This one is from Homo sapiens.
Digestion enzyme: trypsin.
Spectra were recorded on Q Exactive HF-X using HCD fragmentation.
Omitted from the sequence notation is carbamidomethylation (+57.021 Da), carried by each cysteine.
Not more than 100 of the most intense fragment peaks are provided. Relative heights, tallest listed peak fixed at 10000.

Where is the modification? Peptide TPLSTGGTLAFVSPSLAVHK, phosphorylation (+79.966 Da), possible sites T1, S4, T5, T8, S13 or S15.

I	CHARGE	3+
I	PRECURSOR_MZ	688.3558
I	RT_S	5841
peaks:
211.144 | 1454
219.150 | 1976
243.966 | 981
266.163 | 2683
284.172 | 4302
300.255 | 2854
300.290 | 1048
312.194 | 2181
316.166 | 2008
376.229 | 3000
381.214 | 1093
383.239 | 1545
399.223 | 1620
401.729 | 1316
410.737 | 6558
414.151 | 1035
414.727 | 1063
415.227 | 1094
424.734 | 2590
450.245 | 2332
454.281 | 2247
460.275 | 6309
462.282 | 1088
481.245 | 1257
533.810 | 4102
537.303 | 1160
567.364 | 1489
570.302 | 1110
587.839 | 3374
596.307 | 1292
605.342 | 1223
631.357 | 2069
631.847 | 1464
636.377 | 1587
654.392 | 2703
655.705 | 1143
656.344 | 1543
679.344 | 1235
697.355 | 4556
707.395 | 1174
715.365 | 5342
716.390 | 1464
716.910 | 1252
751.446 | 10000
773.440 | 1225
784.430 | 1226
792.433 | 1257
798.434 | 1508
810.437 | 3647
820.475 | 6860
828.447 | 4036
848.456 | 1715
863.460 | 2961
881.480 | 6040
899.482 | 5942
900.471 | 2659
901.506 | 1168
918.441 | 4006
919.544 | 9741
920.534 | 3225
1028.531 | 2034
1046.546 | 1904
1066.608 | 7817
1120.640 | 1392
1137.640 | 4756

The modification sits at S13, so the peptide is TPLSTGGTLAFVS(+79.97)PSLAVHK. Compatible with y7 2+ at 376.229, y6 at 654.392 and y7 at 751.446: S13. Not compatible: S15. The signal assigned to b8 at 715.365, b9 at 828.447 and b10 at 899.482 is compatible with S13 and not with T8. Looking at b8 at 715.365, b9 at 828.447 and b10 at 899.482, the match is with S13, not with T5.

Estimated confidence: almost certain, 98%
Labelled peaks:
  751.446 y7
  919.544 y9-H3PO4
  1066.608 y10-H3PO4
  820.475 y8-H3PO4
  410.737 y8-H3PO4 2+
  460.275 y9-H3PO4 2+
  881.480 b10-H2O
  899.482 b10
  715.365 b8
  1137.640 y11-H3PO4
  697.355 b8-H2O
  284.172 y2
  533.810 y10-H3PO4 2+
  828.447 b9
  918.441 y8
  810.437 b9-H2O
  376.229 y7 2+
  654.392 y6
  266.163 y2-H2O
  454.281 y4
  312.194 b3
  1028.531 b11-H2O
  1046.546 b11
  399.223 b4
  636.377 y6-H2O
  383.239 y3
  567.364 y5
  211.144 internal-PL
  596.307 b7-H2O
  605.342 internal-PSLAVH
  655.705 parent-H3PO4 3+
  381.214 b4-H2O